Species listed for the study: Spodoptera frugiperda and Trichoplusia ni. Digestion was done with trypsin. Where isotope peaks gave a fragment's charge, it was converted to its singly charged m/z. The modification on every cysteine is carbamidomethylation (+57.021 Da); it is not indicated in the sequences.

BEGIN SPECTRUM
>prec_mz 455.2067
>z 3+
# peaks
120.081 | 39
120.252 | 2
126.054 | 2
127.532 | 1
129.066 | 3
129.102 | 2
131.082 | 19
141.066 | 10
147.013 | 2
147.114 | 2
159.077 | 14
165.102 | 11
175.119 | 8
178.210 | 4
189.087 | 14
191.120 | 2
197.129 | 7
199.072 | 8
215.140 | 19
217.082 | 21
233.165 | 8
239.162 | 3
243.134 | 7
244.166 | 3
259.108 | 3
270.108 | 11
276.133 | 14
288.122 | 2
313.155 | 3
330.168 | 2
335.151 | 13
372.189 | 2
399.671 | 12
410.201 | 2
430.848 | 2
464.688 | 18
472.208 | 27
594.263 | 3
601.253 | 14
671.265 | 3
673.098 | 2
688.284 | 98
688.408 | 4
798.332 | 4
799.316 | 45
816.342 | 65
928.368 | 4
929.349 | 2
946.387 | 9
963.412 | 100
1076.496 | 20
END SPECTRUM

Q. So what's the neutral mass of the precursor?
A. 1362.598 Da, from (m/z − 1.00728) × 3.

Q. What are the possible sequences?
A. ASEIFQSEHCR (prob. 99%)

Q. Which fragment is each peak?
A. 175.119 -> y1, 335.151 -> y2, 472.208 -> y3, 601.253 -> y4, 688.284 -> y5, 816.342 -> y6, 963.412 -> y7, 1076.496 -> y8, 159.077 -> b2, 288.122 -> b3, 671.265 -> y5-NH3, 798.332 -> y6-H2O, 799.316 -> y6-NH3, 399.671 -> y6-H2O²⁺, 946.387 -> y7-NH3, 594.263 -> y9-H2O²⁺, 141.066 -> b2-H2O, 270.108 -> b3-H2O, 131.082 -> a2, 189.087 -> internal-SE-CO, 199.072 -> internal-SE-H2O, 215.140 -> internal-EI-CO, 217.082 -> internal-SE, 243.134 -> internal-EI, 276.133 -> internal-FQ, 330.168 -> internal-SEI, 120.081 -> immonium F

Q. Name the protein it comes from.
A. NEDD8-activating enzyme E1 regulatory subunit (LOC113495846, A0A7E5VQM0, Trichoplusia ni), residues 433 to 443.